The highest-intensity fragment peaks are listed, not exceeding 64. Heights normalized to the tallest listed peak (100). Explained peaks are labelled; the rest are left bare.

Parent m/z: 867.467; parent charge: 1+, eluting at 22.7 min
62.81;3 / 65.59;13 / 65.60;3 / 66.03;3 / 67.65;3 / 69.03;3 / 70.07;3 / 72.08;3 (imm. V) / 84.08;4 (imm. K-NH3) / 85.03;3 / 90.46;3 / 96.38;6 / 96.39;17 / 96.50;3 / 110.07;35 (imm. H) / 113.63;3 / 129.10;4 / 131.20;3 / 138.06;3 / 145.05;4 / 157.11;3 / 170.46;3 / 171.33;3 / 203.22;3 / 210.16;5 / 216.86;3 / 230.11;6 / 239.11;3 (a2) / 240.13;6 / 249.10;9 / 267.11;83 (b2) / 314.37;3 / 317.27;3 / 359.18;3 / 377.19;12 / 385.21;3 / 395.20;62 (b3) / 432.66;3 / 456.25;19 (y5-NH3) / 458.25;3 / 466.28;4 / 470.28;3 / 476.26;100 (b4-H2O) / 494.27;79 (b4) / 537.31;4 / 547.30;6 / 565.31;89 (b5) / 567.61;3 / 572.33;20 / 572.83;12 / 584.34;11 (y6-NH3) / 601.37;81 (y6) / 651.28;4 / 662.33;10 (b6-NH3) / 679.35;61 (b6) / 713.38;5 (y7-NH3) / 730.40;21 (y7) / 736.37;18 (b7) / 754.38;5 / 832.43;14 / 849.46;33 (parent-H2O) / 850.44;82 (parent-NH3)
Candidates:
#1 HEKVANGL (confidence 99%)
PTMs: none
Calculated mass: 866.4610 Da
Intensity explained: 78%
Bond coverage: 7 of 7
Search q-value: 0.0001
Taxon: Homo sapiens
Neutral mass: 866.460 Da
Order not shown by the fragments: none

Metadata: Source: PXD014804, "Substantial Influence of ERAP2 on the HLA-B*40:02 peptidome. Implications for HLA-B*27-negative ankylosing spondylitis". Organism: Homo sapiens. Sample conditions: strain: HMy2.C1R transfected with HLA-B*40:02; material: B lymphoblastoid cells; extract: HLA class I-bound peptides (W6/32 immunoaffinity, acid elution). Which protease was used? None; the peptides were measured undigested. Fragment spectra were generated by HCD and measured on Q Exactive.